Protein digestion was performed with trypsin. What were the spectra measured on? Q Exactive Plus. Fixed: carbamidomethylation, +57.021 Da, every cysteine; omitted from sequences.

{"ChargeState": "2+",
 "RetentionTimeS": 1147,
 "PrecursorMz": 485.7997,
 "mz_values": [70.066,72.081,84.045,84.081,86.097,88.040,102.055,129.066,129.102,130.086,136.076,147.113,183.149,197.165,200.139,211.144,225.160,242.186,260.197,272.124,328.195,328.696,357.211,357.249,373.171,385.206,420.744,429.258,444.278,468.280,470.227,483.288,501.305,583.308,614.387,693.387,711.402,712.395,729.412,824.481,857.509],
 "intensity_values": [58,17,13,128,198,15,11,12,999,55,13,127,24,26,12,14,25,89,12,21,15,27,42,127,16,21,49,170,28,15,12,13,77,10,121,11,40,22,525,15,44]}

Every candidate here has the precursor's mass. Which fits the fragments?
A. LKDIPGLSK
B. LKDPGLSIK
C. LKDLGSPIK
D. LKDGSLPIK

Option C, LKDLGSPIK. Count of matched b and y ions: 9 for A, 10 for B, 13 for C and 11 for D.

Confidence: 0.99
Assigned peaks: y1-H2O (129.102), y7 (729.412), imm L/I (86.097), y8++ (429.258), imm K-NH3 (84.081), y1 (147.113), y3 (357.249), y6 (614.387), b2 (242.186), y5 (501.305), imm P (70.066), y1-NH3 (130.086), y8-NH3++ (420.744), y8 (857.509), b3 (357.211), b7 (711.402), y4 (444.278), b2-NH3 (225.160), PI-CO internal (183.149), DLGS internal (373.171), imm D (88.040), b8 (824.481), PI internal (211.144), y5-H2O (483.288), y2 (260.197), b7-H2O (693.387)